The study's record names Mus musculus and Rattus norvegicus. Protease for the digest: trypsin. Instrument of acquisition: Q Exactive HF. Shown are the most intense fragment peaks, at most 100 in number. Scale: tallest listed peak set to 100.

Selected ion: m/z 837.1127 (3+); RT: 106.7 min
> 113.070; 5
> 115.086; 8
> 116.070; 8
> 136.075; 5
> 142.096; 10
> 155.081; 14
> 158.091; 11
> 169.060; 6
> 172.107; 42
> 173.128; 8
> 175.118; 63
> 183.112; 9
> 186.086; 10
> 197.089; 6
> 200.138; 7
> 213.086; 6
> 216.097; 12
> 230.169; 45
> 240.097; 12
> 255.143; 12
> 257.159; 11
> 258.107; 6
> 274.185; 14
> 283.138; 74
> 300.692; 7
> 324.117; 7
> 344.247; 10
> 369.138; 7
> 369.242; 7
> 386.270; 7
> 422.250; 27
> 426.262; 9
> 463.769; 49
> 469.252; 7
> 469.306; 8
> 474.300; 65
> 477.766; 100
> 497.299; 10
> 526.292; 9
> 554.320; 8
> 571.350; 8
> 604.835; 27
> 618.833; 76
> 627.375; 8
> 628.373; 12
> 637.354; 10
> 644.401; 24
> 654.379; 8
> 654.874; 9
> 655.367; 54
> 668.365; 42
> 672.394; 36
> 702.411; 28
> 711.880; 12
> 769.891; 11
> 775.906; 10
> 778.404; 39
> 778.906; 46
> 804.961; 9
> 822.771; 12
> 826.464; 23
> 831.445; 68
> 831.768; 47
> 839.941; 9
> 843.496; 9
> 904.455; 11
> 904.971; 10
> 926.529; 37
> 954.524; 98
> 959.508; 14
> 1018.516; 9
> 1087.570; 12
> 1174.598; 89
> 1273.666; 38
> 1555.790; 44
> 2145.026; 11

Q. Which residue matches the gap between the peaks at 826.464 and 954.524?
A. The difference is 128.060, which corresponds to glutamine (Q), residue mass 128.059.

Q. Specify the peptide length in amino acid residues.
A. Number of residues: 22.

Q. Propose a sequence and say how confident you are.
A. [+229.1629]-RGAGTPGQPGQVSQQELDTVVR
Confidence in the match: high

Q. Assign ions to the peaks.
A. int. PG at 155.081, y1-NH3 at 158.091, y1 at 175.118, int. GQ at 186.086, int. SQ at 216.097, whole tag at 230.169, int. QE-H2O at 240.097, y2-NH3 at 257.159, int. QE at 258.107, y2 at 274.185, int. PGQ at 283.138, b1 at 386.270, b2-NH3 at 426.262, b8-NH3 2+ at 469.252, y4 at 474.300, b8 2+ at 477.766, b3-NH3 at 497.299, b9 2+ at 526.292, b4-NH3 at 554.320, b4 at 571.350, b11 2+ at 618.833, a5 at 644.401, b5-H2O at 654.379, b5-NH3 at 655.367, b12 2+ at 668.365, b5 at 672.394, y6 at 702.411, b13 2+ at 711.880, y14-NH3 2+ at 769.891, b14 2+ at 775.906, y14 2+ at 778.404, y14 2+ M+1 at 778.906, b7 at 826.464, y7 at 831.445, b15 2+ at 839.941, b16 2+ at 904.455, a8 at 926.529, b8 at 954.524, y8 at 959.508, b18 2+ at 1018.516, y9 at 1087.570, y10 at 1174.598, y11 at 1273.666, y14 at 1555.790

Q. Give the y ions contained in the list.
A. y1, y2, y4, y6, y7, y8, y9, y10, y11 and y14.

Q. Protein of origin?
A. Protein ERGIC-53 (Lman1, Q62902, Rattus norvegicus), residues 381 to 402.